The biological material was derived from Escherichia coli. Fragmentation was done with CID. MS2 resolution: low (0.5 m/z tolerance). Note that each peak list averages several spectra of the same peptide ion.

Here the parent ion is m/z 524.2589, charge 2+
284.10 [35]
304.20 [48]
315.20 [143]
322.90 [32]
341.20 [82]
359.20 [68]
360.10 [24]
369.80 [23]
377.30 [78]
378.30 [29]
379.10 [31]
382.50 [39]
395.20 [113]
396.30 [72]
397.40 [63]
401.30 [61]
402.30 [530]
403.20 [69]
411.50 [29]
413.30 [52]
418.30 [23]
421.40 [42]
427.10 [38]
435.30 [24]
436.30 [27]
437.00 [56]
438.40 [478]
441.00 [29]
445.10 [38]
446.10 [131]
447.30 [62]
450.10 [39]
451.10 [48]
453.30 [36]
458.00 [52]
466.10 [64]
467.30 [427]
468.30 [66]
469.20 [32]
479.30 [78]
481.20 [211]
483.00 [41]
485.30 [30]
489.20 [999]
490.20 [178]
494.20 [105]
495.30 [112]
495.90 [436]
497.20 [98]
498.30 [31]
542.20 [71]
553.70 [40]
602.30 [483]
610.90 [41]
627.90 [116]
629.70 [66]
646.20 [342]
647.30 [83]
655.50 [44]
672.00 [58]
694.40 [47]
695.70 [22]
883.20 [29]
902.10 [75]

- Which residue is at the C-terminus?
  Lysine [K].

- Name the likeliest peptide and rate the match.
  1. GDWSLSSPAK, probability 0.99

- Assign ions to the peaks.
  315.20 = y3 | 341.20 = b3-H2O | 359.20 = b3 | 360.10 = b3 13C | 402.30 = y4 | 403.20 = y4 13C | 438.40 = y8(2+) | 446.10 = b4 | 489.20 = y5 | 490.20 = y5 13C | 495.90 = y9(2+) | 602.30 = y6 | 646.20 = b6 | 647.30 = b6 13C

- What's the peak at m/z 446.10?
  At m/z 446.10: b4, corresponding to the first 4 residues (GDWS), charge 1+.

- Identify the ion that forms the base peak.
  The signal at m/z 489.20 corresponds to y5, namely the last 5 residues (SSPAK), charge 1+.

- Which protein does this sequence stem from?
  NADP/NAD-dependent aldehyde dehydrogenase PuuC (puuC, P23883), residues 73 to 82.